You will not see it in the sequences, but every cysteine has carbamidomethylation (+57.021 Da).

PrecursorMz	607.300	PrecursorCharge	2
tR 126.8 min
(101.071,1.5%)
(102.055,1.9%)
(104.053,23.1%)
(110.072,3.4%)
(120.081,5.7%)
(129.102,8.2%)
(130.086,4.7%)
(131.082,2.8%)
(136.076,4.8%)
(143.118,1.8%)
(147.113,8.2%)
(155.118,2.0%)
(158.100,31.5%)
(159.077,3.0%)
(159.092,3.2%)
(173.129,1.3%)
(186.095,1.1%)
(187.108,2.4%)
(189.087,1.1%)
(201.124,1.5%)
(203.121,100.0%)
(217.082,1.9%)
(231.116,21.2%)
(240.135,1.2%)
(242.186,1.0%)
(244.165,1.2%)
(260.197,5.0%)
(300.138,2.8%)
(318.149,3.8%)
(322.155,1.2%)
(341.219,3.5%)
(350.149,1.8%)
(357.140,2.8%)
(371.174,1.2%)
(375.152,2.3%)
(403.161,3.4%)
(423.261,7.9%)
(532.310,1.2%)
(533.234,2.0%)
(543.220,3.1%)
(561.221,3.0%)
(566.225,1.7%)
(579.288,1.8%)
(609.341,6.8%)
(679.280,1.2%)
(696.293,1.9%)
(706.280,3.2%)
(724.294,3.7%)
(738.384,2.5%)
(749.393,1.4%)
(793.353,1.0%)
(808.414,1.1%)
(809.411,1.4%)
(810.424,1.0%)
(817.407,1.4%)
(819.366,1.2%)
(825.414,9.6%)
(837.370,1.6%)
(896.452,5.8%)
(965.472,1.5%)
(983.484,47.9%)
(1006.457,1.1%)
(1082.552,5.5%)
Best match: MVSASEWYLK [very strong, 99%]
Calculated mass: 1212.5849 Da
Cleavages seen: 9 of 9
Stretches of unproven order: none
Assignments:
102.055  E immonium
104.053  M immonium
129.102  y1-18
130.086  y1-17
131.082  int. SA-28
136.076  Y immonium
147.113  y1
159.077  int. SA
159.092  W immonium
187.108  int. VS
189.087  int. SE-28
203.121  a2
217.082  int. SE
231.116  b2
242.186  y2-18
260.197  y2
300.138  b3-18
318.149  b3
322.155  int. WY-28
350.149  int. WY
371.174  b4-18
375.152  int. SASE
403.161  int. SEW
423.261  y3
566.225  int. SEWY
609.341  y4
738.384  y5
825.414  y6
896.452  y7
965.472  y8-18
983.484  y8
1082.552  y9

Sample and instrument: This one is from Homo sapiens. Sample details: method: Q Exactive, LC-MS/MS. Ions fragmented via HCD.